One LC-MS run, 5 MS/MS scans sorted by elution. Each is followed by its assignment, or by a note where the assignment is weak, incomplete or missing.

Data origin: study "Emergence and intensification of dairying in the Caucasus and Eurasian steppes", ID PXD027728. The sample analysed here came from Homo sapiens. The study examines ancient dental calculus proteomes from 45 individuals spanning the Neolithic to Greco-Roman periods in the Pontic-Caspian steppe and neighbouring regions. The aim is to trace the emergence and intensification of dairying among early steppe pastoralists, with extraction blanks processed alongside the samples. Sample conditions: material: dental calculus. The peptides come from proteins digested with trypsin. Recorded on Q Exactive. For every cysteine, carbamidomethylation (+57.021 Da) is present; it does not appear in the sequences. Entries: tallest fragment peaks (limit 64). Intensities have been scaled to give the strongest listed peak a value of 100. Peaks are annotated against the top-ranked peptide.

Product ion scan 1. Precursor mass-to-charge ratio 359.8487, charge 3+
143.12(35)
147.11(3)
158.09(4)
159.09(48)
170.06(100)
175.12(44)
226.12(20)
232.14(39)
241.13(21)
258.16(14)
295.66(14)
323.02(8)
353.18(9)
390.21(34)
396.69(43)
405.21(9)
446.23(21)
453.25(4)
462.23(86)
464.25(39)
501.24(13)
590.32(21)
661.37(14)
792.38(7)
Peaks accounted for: 158.09 -> y1-NH3; 159.09 -> immonium W; 175.12 -> y1; 232.14 -> y2; 258.16 -> a2; 295.66 -> y5++; 353.18 -> y6++; 396.69 -> y7++; 446.23 -> y8++; 462.23 -> y4; 590.32 -> y5; 792.38 -> y7
Peptide: WVSN[Deamidated]KTEGR
Match confidence: 99%
Not ruled out: none
Mods: deamidation on N4
Chemical formula: C46H72N14O16
Bond coverage: 7 of 8
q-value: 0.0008
Stretches of unproven order: T6-E7

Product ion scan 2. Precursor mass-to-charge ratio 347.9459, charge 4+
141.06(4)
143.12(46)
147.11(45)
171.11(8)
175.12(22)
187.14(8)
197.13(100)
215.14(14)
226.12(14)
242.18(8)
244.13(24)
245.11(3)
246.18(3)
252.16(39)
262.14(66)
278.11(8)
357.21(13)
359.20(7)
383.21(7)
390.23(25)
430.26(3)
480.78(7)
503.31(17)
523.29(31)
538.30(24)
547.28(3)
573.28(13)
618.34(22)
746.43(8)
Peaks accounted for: 147.11 -> y1; 215.14 -> a2; 242.18 -> int IK; 244.13 -> y2-H2O; 245.11 -> y2-NH3; 252.16 -> y4++; 262.14 -> y2; 357.21 -> int IKN[Deamidated]; 359.20 -> y9+++; 390.23 -> y3; 430.26 -> y7++; 480.78 -> y8++; 503.31 -> y4; 538.30 -> y9++; 618.34 -> y5; 746.43 -> y6
Peptide: ELAN[Deamidated]TIKN[Deamidated]IKDK
Match confidence: 98%
Not ruled out: none
Mods: deamidation on N4 and deamidation on N8
Chemical formula: C60H105N15O22
Bond coverage: 9 of 11
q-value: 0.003
Stretches of unproven order: E1-A3

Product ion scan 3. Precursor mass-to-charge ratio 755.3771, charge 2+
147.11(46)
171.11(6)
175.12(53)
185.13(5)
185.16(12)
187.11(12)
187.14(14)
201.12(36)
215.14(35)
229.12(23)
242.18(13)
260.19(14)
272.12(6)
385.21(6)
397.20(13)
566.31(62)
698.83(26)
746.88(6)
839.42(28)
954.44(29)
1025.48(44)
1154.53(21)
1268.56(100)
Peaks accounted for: 175.12 -> y1; 242.18 -> b2; 566.31 -> y4; 698.83 -> y11++; 839.42 -> y6; 954.44 -> y7; 1025.48 -> y8; 1154.53 -> y9; 1268.56 -> y10
Peptide: IKNQ[Deamidated]ADCIPFFR
Match confidence: 95%
Not ruled out: none
Mods: deamidation on Q4
Chemical formula: C68H104N18O19S
Bond coverage: 8 of 11
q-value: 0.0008
Stretches of unproven order: C7-I8, P9-F11

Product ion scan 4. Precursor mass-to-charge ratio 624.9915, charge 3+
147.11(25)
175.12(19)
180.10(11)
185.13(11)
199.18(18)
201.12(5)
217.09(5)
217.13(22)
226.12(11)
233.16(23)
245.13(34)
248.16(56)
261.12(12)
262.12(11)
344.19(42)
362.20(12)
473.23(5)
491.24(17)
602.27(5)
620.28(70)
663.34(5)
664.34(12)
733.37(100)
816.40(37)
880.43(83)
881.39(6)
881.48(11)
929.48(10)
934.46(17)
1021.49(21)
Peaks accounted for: 147.11 -> y1; 217.13 -> int PF-CO; 245.13 -> int PF; 248.16 -> y2; 261.12 -> int LM[Oxidation]; 262.12 -> b2; 344.19 -> y3-H2O; 362.20 -> y3; 473.23 -> y4-H2O; 491.24 -> y4; 602.27 -> y5-H2O; 620.28 -> y5; 816.40 -> y7-CH4SO; 929.48 -> y8-CH4SO
Peptide: FNKPFVFLM[Oxidation]IEQ[Deamidated]NTK
Match confidence: 65%
Not ruled out: FNKPFVFLM[Oxidation]IEQN[Deamidated]TK, 25%; FNKP[Oxidation]FVFLMIEQ[Deamidated]NTK, 10%
These differ only in where the modification sits.

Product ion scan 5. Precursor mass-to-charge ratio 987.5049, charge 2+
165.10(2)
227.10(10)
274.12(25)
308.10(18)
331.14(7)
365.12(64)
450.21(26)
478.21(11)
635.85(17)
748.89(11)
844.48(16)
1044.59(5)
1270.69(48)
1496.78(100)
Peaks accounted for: 227.10 -> int PQ[Deamidated]; 308.10 -> b2; 331.14 -> int CGL; 365.12 -> b3; 450.21 -> a4; 478.21 -> b4; 635.85 -> y12++; 748.89 -> y14++; 844.48 -> y8; 1044.59 -> y10; 1270.69 -> y12; 1496.78 -> y14
Peptide: FCGLPQ[Deamidated]PETVGQ[Deamidated]LGTVLR
Match confidence: 90%
Not ruled out: none
Mods: deamidation on Q6 and deamidation on Q12
Chemical formula: C87H140N22O28S
Bond coverage: 6 of 17
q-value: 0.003
Stretches of unproven order: F1-C2, P5-Q6, P7-E8, T9-V10, G11-R18